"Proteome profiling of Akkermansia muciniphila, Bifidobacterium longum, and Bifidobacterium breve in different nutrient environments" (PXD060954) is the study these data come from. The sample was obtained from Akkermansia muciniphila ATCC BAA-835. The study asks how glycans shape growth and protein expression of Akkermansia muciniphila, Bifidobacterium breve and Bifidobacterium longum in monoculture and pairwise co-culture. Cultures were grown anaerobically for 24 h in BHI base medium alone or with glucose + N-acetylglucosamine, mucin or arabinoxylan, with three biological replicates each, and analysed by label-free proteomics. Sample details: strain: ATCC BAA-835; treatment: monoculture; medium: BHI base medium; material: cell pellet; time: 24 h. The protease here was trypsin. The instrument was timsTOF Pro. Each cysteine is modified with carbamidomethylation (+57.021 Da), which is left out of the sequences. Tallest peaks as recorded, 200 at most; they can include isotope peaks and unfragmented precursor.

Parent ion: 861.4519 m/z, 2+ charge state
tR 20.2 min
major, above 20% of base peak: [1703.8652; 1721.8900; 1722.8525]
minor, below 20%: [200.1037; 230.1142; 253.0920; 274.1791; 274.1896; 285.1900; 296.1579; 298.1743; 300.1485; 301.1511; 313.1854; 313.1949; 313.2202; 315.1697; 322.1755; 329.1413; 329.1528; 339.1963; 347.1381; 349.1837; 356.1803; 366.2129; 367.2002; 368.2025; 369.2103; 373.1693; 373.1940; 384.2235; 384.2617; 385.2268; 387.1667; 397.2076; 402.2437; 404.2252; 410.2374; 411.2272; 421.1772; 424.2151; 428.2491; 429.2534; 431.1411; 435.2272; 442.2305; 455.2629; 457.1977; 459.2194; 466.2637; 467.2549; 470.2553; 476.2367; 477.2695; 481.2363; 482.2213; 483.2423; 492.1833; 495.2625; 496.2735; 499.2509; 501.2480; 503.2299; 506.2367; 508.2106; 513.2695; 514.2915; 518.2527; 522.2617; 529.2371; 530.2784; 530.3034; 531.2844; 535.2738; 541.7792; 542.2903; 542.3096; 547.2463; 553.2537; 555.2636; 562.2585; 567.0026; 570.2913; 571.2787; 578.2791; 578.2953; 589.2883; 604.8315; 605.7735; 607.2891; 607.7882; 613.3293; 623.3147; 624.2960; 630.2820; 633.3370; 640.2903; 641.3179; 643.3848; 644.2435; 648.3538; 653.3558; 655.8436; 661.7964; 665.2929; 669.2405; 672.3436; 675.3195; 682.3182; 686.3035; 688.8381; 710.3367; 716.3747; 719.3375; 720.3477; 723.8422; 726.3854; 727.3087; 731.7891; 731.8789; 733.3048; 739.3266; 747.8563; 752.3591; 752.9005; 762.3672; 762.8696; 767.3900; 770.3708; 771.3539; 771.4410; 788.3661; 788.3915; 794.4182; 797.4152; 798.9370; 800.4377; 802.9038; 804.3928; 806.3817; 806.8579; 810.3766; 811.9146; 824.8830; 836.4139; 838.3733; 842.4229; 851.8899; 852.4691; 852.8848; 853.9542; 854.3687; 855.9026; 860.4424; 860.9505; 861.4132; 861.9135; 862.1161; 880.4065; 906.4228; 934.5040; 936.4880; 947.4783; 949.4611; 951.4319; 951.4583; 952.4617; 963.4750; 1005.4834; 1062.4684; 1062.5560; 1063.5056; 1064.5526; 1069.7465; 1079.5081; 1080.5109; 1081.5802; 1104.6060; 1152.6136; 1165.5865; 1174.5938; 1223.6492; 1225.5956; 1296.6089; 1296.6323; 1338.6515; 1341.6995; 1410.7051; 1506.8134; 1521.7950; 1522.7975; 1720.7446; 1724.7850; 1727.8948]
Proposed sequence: QALADAAFYQLQQVR
How sure: 0.99
Theoretical neutral mass: 1720.8897 Da
Error: -0.2 ppm
Share of listed intensity explained: 42%
Source protein: Alpha-N-acetylglucosaminidase (Amuc_1220, B2URG0)
Observed mass: 1720.889 Da
Order taken from the database: V14-R15
Interpreted peaks:
mz,ion
1721.8900,prec
624.2960,b(7)-NH3
530.3034,y(4)
934.5040,y(7)
771.4410,y(6)
641.3179,b(7)
570.2913,b(6)
788.3915,b(8)
313.1854,b(3)
1081.5802,y(8)
643.3848,y(5)
402.2437,y(3)
482.2213,b(5)-NH3
553.2537,b(6)-NH3
499.2509,b(5)
1152.6136,y(9)
366.2129,b(4)-H2O
1079.5081,b(10)
542.2903,a(6)
770.3708,b(8)-H2O
384.2235,b(4)
1080.5109,b(10) M+1
481.2363,b(5)-H2O
513.2695,y(4)-NH3
951.4583,b(9)
296.1579,b(3)-NH3
797.4152,y(14)++
613.3293,a(7)
952.4617,b(9) M+1
385.2268,b(4) M+1
1223.6492,y(10)
367.2002,b(4)-NH3
1338.6515,y(11)
623.3147,b(7)-H2O
329.1413,ADAA internal
274.1896,y(2)
285.1900,a(3)
771.3539,b(8)-NH3
752.9005,y(13)-H2O++
1174.5938,b(11)-H2O
200.1037,b(2)
1062.4684,b(10)-NH3
1064.5526,y(8)-NH3